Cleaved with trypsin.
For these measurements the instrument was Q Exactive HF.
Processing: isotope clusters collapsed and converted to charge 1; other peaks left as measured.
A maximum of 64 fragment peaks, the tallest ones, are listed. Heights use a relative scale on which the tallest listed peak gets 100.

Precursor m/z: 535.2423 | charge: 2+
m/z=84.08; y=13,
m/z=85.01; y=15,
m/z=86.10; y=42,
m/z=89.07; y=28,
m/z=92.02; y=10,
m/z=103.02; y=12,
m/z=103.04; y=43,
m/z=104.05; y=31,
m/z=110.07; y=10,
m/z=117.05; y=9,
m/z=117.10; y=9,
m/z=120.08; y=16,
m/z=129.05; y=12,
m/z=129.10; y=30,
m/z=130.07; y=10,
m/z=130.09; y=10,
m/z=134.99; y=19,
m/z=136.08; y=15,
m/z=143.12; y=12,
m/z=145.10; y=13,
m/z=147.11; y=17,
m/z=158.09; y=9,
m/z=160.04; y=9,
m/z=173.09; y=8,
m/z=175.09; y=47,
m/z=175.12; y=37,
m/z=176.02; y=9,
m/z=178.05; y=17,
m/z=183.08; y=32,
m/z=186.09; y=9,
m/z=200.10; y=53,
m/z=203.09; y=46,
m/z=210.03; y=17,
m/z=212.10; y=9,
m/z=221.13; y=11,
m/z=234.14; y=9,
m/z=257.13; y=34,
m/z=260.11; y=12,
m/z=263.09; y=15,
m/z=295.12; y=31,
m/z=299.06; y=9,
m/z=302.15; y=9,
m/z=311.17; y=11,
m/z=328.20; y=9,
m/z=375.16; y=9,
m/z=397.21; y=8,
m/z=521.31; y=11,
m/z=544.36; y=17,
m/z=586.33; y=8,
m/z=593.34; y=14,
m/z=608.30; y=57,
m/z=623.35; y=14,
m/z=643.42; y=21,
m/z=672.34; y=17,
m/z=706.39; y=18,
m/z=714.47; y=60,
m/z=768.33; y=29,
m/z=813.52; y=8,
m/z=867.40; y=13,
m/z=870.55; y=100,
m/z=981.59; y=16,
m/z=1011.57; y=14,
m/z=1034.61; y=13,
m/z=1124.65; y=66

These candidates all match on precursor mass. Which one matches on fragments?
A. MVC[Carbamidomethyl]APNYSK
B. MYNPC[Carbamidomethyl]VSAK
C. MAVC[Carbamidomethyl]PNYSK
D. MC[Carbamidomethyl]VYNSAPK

C: MAVC[Carbamidomethyl]PNYSK. How many b and y ions does each candidate match? 4 for A, 2 for B, 8 for C and 1 for D.

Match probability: 99%
Peak labels: 147.11 [y1 +K], 234.14 [y2 +S], 397.21 [y3 +Y], 608.30 [y5 +PN], 768.33 [y6 +C[Carbamidomethyl]], 867.40 [y7 +V], 203.09 [b2 +MA], 302.15 [b3 +V], 129.10 [y1-H2O], 130.09 [y1-NH3], 175.09 [a2], 375.16 [internal PNY], 84.08 [immonium K-NH3], 104.05 [immonium M], 136.08 [immonium Y]